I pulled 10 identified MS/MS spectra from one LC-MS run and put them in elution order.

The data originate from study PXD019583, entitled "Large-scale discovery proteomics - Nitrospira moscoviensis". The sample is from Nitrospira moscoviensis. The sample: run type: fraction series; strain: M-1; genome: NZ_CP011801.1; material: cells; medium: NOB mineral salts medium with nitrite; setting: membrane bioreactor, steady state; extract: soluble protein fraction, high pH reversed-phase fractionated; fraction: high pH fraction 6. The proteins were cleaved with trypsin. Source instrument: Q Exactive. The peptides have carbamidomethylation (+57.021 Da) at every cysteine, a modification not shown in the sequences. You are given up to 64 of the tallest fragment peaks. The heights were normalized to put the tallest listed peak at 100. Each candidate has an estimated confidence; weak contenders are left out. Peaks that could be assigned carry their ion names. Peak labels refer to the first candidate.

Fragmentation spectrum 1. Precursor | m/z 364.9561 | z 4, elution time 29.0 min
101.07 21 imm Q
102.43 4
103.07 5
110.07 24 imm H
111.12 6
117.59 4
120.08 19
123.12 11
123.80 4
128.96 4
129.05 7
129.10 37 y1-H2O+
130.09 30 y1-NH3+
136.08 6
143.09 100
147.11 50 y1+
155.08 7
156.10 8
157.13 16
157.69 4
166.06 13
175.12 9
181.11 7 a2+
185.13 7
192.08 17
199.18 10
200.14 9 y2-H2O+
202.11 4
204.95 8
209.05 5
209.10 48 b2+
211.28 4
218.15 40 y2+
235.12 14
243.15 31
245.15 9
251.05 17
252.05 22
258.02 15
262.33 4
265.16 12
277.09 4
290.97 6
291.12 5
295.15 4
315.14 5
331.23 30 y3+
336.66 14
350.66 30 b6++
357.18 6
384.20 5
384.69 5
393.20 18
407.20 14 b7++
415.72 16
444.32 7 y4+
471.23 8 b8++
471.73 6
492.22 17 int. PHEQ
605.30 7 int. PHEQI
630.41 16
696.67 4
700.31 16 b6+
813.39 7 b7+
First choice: AHPHEQIQAILAK isolated at M+1
Est. probability: 99%
Calculated monoisotopic mass: 1454.7994 Da | Share of listed intensity explained: 44% | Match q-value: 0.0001

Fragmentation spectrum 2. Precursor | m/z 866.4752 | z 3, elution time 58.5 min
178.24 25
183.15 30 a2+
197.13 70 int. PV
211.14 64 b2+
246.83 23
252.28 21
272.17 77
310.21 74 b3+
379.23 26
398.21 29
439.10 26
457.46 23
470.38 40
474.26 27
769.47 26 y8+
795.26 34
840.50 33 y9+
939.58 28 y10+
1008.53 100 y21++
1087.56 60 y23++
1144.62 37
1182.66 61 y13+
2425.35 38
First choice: LPVLSAPAGQTELHGDAVAGAAPGLKR isolated at M+1
Est. probability: 90%
Calculated monoisotopic mass: 2595.4133 Da | Share of listed intensity explained: 56% | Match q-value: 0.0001

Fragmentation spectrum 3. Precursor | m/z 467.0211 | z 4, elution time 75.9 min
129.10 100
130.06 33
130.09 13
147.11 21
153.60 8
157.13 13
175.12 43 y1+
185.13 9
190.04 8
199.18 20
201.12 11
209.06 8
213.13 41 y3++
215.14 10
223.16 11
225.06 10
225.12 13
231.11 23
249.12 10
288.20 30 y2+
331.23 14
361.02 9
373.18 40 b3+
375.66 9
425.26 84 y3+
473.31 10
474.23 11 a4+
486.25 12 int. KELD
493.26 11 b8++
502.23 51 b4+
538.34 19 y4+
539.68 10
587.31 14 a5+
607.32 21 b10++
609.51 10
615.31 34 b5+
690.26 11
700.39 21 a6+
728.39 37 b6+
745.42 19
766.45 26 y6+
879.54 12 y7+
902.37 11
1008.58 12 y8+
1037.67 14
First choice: RTDELLKELDLLHIR isolated at M+1
Est. probability: 99%
Calculated monoisotopic mass: 1863.0578 Da | Share of listed intensity explained: 54% | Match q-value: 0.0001

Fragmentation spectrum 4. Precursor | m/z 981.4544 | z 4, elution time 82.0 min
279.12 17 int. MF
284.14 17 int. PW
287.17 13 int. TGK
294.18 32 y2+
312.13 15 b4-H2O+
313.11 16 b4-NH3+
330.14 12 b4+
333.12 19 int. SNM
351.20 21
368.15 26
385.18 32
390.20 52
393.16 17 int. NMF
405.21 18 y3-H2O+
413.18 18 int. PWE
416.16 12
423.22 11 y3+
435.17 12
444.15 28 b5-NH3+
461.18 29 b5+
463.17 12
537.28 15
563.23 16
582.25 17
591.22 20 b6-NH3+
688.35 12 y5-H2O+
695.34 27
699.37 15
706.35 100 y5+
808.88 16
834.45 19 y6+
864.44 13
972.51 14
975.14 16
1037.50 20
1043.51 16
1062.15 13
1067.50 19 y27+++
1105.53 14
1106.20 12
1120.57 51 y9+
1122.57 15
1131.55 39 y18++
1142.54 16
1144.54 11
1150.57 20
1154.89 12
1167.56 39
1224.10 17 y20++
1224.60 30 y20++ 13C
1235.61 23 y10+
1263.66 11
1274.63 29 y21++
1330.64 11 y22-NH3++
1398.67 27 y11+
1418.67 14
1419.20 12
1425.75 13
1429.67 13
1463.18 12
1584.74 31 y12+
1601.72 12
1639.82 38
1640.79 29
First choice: GASNMFLYDSSAETGKPLTTHQWYDGTQKPWEFK isolated at M+2
Est. probability: 90%
Calculated monoisotopic mass: 3919.8152 Da | Share of listed intensity explained: 51% | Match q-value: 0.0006

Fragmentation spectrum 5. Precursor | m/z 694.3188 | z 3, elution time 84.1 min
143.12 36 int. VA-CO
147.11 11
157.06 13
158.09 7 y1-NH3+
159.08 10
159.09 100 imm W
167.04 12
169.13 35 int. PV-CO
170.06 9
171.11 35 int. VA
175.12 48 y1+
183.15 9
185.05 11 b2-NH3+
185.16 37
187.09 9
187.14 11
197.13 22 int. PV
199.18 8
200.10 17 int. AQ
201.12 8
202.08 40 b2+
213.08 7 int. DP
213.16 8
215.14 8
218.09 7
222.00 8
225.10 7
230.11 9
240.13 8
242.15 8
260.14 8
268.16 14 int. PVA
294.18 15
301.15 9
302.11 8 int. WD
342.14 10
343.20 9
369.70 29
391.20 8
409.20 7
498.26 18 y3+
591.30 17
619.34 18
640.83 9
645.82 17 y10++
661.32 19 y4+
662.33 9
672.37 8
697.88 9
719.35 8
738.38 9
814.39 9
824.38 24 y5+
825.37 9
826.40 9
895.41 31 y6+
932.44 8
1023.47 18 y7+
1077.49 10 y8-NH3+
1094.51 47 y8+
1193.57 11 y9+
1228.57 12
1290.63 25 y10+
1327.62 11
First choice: SNWTWDPVAQAYYWHR isolated at M+1
Est. probability: 99%
Calculated monoisotopic mass: 2078.9387 Da | Share of listed intensity explained: 58% | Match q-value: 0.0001

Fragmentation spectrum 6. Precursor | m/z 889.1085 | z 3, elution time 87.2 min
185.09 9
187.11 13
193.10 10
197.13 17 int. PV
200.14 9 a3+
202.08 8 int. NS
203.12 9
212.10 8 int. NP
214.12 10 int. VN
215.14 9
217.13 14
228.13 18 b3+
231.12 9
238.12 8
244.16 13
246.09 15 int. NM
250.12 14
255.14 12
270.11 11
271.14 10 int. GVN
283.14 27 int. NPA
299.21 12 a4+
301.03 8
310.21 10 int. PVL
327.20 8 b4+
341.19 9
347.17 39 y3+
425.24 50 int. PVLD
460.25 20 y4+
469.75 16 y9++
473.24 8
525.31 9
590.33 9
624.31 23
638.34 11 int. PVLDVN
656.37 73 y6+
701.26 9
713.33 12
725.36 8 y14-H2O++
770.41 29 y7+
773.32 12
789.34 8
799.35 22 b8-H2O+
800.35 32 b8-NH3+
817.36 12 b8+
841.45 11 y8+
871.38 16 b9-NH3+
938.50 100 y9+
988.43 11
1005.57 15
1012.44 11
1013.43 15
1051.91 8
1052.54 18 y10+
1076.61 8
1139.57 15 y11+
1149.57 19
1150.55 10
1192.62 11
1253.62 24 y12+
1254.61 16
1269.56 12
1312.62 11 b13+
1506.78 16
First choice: AVGVNMNMAPVLDVNSNPANPVIGDR isolated at M+1
Est. probability: 95%
Calculated monoisotopic mass: 2663.3160 Da | Share of listed intensity explained: 63% | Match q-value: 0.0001

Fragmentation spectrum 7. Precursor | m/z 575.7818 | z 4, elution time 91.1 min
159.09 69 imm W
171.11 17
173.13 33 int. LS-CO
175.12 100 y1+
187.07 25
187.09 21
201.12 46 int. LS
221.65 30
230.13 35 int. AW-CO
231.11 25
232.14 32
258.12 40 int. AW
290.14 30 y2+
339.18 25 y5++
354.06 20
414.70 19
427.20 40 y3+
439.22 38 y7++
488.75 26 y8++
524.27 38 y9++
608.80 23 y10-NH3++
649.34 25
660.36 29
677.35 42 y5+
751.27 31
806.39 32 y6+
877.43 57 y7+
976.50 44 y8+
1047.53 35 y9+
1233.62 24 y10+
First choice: GTSTYDGLSIAWAVAEHIHDR isolated at M+1
Est. probability: 90%
Calculated monoisotopic mass: 2298.1029 Da | Share of listed intensity explained: 74% | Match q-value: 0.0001

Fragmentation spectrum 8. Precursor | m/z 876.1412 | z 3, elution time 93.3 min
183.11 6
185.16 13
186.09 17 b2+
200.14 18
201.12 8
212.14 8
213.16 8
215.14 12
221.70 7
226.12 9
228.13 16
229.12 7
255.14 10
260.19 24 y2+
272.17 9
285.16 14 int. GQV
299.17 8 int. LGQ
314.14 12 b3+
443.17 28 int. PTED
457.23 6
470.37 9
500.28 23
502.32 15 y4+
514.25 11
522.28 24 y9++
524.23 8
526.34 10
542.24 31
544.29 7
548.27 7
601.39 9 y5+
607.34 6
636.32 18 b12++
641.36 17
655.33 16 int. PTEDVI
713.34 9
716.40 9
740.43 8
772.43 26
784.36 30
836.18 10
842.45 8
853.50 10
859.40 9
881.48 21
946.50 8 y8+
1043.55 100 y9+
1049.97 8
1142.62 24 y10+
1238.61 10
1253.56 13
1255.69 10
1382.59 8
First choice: ANQM[Oxidation]GLVDKLGQVLVPTEDVIEIK isolated at M+1
Est. probability: 90%
Calculated monoisotopic mass: 2624.4095 Da | Share of listed intensity explained: 41% | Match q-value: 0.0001

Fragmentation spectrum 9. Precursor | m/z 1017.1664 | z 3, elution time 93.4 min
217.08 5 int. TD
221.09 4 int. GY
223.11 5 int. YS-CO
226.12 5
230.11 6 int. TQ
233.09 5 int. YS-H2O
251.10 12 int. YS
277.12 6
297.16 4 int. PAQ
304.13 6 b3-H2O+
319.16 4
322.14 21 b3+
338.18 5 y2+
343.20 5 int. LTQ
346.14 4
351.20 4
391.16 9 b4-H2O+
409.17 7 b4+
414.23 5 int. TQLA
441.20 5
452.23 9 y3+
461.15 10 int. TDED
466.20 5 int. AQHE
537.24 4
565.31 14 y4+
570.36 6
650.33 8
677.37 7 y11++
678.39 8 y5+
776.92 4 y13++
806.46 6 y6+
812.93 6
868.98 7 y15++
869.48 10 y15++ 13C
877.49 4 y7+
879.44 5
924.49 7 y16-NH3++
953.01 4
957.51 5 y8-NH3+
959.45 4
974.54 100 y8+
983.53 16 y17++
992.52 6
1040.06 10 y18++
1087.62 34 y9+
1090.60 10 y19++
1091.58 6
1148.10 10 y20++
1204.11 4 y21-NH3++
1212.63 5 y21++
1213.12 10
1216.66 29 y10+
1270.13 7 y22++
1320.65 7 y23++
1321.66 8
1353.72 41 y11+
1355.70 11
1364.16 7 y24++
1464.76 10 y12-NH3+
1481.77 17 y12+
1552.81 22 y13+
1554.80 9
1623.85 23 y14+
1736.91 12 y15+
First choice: TGYSTDEDTLTQLAAQHELPAQILNYR isolated at M+1
Est. probability: 99%
Calculated monoisotopic mass: 3047.4836 Da | Share of listed intensity explained: 83% | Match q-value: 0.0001

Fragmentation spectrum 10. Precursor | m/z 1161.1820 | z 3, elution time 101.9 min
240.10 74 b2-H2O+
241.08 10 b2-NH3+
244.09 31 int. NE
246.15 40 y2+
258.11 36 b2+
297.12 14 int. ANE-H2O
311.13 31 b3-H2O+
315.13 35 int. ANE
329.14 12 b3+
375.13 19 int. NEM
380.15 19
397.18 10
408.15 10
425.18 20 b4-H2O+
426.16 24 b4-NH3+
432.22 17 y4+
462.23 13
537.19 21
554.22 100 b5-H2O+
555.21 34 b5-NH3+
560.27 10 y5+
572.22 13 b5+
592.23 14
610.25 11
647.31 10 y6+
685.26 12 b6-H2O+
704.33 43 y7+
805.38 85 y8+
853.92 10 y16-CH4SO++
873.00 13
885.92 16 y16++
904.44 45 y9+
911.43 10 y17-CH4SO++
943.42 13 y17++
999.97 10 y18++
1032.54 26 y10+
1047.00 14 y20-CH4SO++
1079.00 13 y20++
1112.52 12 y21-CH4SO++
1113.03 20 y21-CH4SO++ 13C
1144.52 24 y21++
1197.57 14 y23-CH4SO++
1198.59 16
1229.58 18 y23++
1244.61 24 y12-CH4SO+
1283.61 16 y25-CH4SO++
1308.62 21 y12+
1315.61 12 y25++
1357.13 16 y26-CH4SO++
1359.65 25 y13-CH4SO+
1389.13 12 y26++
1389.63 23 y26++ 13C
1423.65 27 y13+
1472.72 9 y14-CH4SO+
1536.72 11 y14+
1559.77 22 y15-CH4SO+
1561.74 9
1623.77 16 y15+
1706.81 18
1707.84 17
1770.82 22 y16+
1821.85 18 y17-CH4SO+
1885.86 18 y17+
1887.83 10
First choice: EQANEMFGDGIMSAIDFSLDM[Oxidation]EKVTGSQGEAR isolated at M+2
Est. probability: 99%
Calculated monoisotopic mass: 3478.5327 Da | Share of listed intensity explained: 87% | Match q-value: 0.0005